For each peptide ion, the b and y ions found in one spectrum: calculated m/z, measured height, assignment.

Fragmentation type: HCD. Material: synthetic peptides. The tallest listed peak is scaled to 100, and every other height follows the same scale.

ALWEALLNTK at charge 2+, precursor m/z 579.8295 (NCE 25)
147.11	17	y1
185.13	32	b2
248.16	6	y2
362.20	13	y3
371.21	14	b3
475.29	23	y4
487.77	100	y8++
500.25	9	b4
544.31	3	y9++
571.29	9	b5
588.37	22	y5
659.41	60	y6
684.37	7	b6
788.45	61	y7
797.46	4	b7
911.50	9	b8
974.53	67	y8

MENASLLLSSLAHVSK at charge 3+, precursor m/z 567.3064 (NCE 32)
147.11	16	y1
234.14	17	y2
261.09	43	b2
327.70	3	y6++
333.21	11	y3
371.22	7	y7++
375.13	15	b3
414.73	15	y8++
446.17	8	b4
470.27	23	y4
471.27	18	y9++
527.82	6	y10++
533.20	4	b5
541.31	31	y5
584.36	3	y11++
627.87	13	y12++
646.29	15	b6
654.39	21	y6
663.39	8	y13++
720.41	12	y14++
741.43	38	y7
759.37	13	b7
784.94	6	y15++
828.46	100	y8
941.54	67	y9
1054.63	32	y10
1167.71	9	y11
1254.74	6	y12

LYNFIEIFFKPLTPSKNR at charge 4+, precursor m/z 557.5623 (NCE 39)
175.12	7	y1
277.15	10	b2
289.16	3	y2
301.17	11	y5++
351.70	3	y6++
391.20	8	b3
417.26	3	y3
456.77	12	y8++
520.81	12	y9++
538.27	4	b4
594.35	3	y10++
601.34	41	y5
658.36	3	b10++
667.88	8	y11++
702.39	13	y6
724.42	5	y12++
788.95	9	y13++
815.47	7	y7
845.49	4	y14++
912.53	100	y8
919.02	1	y15++
1040.62	11	y9
1187.69	7	y10
1334.76	5	y11